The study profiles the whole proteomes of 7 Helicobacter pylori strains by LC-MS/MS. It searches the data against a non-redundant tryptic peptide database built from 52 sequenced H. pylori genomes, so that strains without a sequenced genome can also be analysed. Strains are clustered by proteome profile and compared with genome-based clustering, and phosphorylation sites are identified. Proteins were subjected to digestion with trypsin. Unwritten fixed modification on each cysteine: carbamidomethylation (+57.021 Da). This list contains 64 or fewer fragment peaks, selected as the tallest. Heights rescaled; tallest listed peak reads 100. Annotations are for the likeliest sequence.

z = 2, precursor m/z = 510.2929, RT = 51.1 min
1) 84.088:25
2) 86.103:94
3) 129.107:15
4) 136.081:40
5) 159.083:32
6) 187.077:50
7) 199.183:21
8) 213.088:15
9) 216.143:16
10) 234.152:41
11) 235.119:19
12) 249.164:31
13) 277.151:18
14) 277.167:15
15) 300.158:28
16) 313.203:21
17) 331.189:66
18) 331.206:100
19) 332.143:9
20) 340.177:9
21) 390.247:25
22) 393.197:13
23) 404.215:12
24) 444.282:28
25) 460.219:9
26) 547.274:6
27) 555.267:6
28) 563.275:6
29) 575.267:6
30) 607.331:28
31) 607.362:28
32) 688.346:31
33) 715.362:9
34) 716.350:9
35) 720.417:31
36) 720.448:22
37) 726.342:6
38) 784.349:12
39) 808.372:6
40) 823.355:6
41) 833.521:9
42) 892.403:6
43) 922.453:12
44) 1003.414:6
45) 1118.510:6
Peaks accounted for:
234.152,y_2
331.189,y_3
444.282,y_4
607.331,y_5
720.417,y_6
833.521,y_7
187.077,b_2
300.158,b_3
216.143,y_2-H2O
159.083,a_2
390.247,int(LIY)
Proposed sequence: DALIYLPSK
Confidence: almost certain
PTMs: none; Error: +1.3 ppm; Matched intensity: 35%; Bond coverage: 6 of 8; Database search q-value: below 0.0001; Neutral mass: 1018.571 Da; Residues the ladder does not order: D1-A2, S8-K9